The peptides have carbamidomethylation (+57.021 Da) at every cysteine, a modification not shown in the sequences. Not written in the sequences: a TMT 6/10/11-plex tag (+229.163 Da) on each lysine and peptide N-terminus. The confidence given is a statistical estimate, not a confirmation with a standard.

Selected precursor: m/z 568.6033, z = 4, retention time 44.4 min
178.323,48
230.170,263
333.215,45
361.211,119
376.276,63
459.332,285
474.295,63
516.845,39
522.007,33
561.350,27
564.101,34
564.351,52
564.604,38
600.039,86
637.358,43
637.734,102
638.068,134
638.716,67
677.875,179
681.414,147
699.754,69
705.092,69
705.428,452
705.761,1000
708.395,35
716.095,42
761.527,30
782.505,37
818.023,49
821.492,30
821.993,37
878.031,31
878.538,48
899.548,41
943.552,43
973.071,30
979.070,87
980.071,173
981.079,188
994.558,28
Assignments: y1 +K at 376.28; y4^2+ +AIK at 459.33; y5^2+ +D at 516.85; y8^2+ +SSK at 782.51; y8^3+ at 522.01; y9^2+ +A at 818.02; y10^2+ +Y at 899.55; y10^3+ at 600.04; y11^3+ +I at 637.73; b1 +M at 361.21; b2 +I at 474.30; b3 +Y at 637.36; b4 +A at 708.40; b8^2+ at 677.88; a1 at 333.22; precursor-H2O^4+ at 564.10; precursor-NH3^4+ at 564.35; cleaved tag at 230.17; precursor-NH3^4+ 13C at 564.60; y11^3+ 13C at 638.07
Top hit: MIYASSKDAIKK
Conf.: 99%
Also possible: n/a
Mods: only the fixed ones; Calculated mass: 2270.3844 Da; Precursor mass error: -0.1 ppm; Matched intensity: 40%; Bond coverage: 7 of 11; Observed mass: 2270.384 Da

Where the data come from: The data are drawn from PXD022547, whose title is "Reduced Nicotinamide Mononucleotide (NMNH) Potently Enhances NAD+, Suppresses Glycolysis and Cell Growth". In terms of species, the sample is from Homo sapiens. Recorded for this sample: material: cultured cells. The protease here was trypsin. Spectra were recorded on Orbitrap Fusion Lumos using HCD fragmentation.